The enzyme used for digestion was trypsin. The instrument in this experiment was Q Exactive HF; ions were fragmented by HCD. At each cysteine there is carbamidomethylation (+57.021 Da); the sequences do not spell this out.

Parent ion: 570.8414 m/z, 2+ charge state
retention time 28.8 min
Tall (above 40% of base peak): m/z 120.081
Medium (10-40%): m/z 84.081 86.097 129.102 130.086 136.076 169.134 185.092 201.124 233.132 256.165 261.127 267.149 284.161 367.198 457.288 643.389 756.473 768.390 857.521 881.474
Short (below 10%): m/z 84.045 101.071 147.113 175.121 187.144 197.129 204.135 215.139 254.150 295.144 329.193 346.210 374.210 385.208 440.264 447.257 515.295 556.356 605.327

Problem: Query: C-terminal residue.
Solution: K, that is, lysine.

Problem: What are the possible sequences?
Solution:
1) (+42.01)-AAVTLSVPGRK 0.99

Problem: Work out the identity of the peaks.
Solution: 147.113 -> y1+, 457.288 -> y4+, 556.356 -> y5+, 643.389 -> y6+, 756.473 -> y7+, 857.521 -> y8+, 185.092 -> b2+, 284.161 -> b3+, 385.208 -> b4+, 129.102 -> y1-H2O+, 130.086 -> y1-NH3+, 440.264 -> y4-NH3+, 367.198 -> b4-H2O+, 256.165 -> a3+, 254.150 -> int. VPG, 84.081 -> imm K-NH3, 86.097 -> imm L/I
Probable second peptide in the scan: M(+15.99)LLYTEVTR (2+, m/z 571.30): 261.127 -> b2+, 374.210 -> b3+, 605.327 -> y5+, 768.390 -> y6+, 881.474 -> y7+